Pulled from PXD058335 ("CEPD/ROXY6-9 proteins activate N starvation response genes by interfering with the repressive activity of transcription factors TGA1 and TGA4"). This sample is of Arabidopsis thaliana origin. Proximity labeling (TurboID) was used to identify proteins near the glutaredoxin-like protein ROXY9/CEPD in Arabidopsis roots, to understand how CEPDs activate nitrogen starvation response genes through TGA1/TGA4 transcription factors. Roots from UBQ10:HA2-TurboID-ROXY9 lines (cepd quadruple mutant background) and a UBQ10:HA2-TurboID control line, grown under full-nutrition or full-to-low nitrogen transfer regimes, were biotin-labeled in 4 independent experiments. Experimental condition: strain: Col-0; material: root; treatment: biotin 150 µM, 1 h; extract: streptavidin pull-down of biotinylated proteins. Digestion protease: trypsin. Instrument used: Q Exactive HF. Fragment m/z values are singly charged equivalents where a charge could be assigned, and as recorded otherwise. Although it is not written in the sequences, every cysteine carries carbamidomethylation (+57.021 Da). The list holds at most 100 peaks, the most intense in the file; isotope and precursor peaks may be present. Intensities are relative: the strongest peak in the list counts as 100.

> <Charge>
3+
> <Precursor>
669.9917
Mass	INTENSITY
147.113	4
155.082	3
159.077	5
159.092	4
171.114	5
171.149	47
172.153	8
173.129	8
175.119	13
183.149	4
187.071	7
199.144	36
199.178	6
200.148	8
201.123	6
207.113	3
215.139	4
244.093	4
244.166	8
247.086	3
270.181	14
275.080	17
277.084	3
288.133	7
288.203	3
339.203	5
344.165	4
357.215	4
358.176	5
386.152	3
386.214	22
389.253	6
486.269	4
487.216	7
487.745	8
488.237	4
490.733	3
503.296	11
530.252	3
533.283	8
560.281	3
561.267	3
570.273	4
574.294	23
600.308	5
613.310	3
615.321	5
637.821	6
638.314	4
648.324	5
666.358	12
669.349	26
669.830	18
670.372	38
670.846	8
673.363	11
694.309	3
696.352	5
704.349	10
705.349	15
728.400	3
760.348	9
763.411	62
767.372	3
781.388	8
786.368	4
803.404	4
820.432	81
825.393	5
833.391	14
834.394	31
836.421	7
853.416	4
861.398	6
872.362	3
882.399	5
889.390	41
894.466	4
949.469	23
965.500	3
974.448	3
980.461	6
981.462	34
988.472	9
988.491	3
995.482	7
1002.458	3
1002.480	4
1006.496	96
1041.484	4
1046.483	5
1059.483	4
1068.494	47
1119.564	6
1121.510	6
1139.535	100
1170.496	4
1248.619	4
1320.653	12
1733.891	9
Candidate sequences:
#1 NCKPLM[Oxidation]ELGEGPYNTLR (confidence 0.99)
Chemical formula: C85H138N24O28S2
Calculated mass: 2006.9554 Da
Share of listed intensity explained: 36%
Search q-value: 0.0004
Measured neutral mass: 2006.953 Da
Peak assignments: 175.119 (y1); 244.093 (int(GEG)); 247.086 (a2); 275.080 (b2); 288.203 (y2); 386.152 (b3-NH3); 389.253 (y3); 486.269 (y4-NH3); 503.296 (y4); 530.252 (b9(2+)); 600.308 (int(PLM[Oxidation]EL)); 613.310 (b5); 666.358 (y5); 696.352 (b6-CH4SO); 760.348 (b6); 763.411 (y6); 803.404 (y14(2+)); 820.432 (y7); 825.393 (b7-CH4SO); 861.398 (a7); 872.362 (b7-NH3); 889.390 (b7); 949.469 (y8); 988.491 (y9-H2O); 1002.480 (b8); 1006.496 (y9); 1041.484 (b9-H2O); 1248.619 (y11); 1733.891 (y15)